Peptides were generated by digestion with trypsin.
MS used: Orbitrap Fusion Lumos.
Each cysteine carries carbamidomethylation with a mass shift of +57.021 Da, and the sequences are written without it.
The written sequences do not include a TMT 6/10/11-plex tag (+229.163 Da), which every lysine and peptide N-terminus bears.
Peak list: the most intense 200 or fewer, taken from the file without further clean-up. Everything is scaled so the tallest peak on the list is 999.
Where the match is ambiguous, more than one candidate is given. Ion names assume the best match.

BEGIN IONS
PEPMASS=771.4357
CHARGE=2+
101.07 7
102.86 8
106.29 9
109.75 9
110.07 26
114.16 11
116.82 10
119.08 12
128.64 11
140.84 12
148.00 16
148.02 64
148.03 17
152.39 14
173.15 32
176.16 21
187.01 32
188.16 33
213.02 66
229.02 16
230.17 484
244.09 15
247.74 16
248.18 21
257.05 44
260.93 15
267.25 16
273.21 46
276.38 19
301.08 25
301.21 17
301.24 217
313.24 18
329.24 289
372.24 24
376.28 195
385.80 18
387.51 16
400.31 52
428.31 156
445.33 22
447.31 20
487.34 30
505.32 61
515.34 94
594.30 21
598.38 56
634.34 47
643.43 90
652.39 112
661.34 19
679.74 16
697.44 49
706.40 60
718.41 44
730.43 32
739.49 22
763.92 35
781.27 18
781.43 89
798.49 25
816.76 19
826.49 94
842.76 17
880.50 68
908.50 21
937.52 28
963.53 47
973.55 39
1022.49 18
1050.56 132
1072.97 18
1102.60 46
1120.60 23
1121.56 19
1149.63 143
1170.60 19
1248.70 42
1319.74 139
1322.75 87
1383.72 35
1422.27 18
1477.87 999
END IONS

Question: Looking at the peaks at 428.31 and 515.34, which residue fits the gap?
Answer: Here the gap is 87.03, a match for serine (S) with its residue mass of 87.03.

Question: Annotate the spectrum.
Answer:
| m/z | ion |
|---|---|
| 230.17 | whole tag |
| 329.24 | b1 |
| 301.24 | a1 |
| 376.28 | y1 |
| 428.31 | b2 |
| 1149.63 | y8-CH4SO |
| 1050.56 | y7-CH4SO |
| 652.39 | y3 |
| 826.49 | b6-CH4SO |
| 515.34 | b3 |
| 781.43 | y4 |
| 880.50 | y5 |
| 505.32 | y2 |
| 598.38 | b4-CH4SO |
| 400.31 | a2 |
| 697.44 | b5-CH4SO |
| 963.53 | y6-CH4SO |
| 1102.60 | b8-CH4SO |
| 973.55 | b7-CH4SO |
| 487.34 | a3 |

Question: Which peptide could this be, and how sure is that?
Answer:
1) VVSM[Oxidation]VEFEK (very strong)

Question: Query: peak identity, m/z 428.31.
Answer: m/z 428.31 is b2: the first 2 residues (VV), charge 1+.

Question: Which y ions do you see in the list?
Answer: y1, y2, y3, y4 and y5.

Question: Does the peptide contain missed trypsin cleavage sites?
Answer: The peptide contains none.

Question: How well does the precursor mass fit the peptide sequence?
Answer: Calculated m/z 771.4361 implies an error of -0.5 ppm.